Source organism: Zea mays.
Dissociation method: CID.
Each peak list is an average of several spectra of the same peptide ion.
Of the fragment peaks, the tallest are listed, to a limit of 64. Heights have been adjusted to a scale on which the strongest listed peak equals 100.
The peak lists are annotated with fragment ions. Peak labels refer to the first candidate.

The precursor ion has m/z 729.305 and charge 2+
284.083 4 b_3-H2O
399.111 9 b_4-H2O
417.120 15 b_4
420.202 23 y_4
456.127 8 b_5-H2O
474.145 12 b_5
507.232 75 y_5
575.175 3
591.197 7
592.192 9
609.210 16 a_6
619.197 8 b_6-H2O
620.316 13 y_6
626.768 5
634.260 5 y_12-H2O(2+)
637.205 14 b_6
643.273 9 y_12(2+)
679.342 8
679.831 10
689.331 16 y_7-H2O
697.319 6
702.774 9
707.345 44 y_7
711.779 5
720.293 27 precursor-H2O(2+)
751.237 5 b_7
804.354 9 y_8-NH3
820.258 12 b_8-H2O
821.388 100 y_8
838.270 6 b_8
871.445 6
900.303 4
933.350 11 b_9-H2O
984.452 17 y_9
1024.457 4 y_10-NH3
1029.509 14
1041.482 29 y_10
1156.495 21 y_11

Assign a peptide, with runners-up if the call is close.
DGEDGYNSLSN[Deamidated]GTK
Assignment confidence: 99%

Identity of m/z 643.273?
At m/z 643.273 the ion is y_12(2+), which denotes the last 12 residues (EDGYNSLSNGTK), charge 2+.

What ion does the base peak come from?
The m/z 821.388 peak is y_8, meaning the last 8 residues (NSLSNGTK), charge 1+.